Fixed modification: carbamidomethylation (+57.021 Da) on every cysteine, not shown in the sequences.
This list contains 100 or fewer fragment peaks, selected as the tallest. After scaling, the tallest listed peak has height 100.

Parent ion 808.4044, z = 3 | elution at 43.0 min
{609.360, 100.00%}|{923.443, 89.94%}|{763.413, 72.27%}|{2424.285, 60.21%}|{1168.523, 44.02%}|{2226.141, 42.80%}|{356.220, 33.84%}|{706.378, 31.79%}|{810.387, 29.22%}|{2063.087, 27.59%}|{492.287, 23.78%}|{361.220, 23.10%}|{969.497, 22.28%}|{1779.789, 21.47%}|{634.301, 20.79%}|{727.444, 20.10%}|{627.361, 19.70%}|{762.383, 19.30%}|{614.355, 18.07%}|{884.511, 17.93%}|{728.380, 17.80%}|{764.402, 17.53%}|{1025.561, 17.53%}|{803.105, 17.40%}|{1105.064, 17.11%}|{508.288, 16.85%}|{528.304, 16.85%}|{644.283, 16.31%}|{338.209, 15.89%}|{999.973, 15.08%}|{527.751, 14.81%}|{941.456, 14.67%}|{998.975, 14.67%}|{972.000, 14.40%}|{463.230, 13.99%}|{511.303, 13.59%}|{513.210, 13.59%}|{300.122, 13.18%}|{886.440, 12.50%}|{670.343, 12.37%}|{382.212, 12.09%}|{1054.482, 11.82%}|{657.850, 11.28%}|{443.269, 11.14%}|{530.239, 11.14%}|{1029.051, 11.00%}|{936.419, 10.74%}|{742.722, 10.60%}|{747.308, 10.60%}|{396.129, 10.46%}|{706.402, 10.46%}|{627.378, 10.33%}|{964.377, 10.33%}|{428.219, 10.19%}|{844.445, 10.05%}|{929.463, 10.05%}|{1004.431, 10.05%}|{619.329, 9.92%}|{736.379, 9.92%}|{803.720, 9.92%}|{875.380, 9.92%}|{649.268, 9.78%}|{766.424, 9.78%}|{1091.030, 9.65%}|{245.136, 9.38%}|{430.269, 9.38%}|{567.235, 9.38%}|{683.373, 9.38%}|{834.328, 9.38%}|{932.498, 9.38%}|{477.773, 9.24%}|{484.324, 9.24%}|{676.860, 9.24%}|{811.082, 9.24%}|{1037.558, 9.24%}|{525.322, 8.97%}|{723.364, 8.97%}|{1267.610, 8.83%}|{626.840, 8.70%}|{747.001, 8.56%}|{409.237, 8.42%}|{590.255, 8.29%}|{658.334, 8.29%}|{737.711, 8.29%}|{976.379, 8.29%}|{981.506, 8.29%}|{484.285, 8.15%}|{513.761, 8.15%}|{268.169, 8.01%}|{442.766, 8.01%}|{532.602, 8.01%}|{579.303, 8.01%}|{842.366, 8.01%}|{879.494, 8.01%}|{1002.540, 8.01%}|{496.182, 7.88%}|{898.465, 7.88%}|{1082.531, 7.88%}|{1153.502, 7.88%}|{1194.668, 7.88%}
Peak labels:
* 338.209 = b3-H2O
* 356.220 = b3
* 361.220 = y3
* 382.212 = y7++
* 508.288 = y4
* 527.751 = y9++
* 528.304 = b5
* 609.360 = b6-H2O
* 627.378 = b6
* 634.301 = y11++
* 706.378 = y6
* 763.413 = y7
* 879.494 = b9-H2O
* 923.443 = y8
* 998.975 = y18++
* 1025.561 = b10
* 1054.482 = y9
* 1082.531 = y20-NH3++
* 1091.030 = y20++
* 1168.523 = y10
* 1267.610 = y11
* 1779.789 = y16-NH3
Likeliest peptide: EIIATVVGNQMVNMCGPTFVSR (prob. 99%)
Calculated monoisotopic mass: 2422.1807 Da | Error: +4.4 ppm | Bonds covered: 14 of 21 | From protein: NAD-specific glutamate dehydrogenase GdhZ (gdhZ, A0A0H3C571) | Location: 1318-1339 | Taxon: Caulobacter vibrioides | Measured neutral mass: 2422.191 Da

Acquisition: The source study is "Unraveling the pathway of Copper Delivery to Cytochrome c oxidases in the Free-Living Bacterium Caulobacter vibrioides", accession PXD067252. Source species: Caulobacter vibrioides NA1000. The sample: strain: NA1000; material: whole cells. The enzyme used for digestion was trypsin. Data were collected on timsTOF Pro.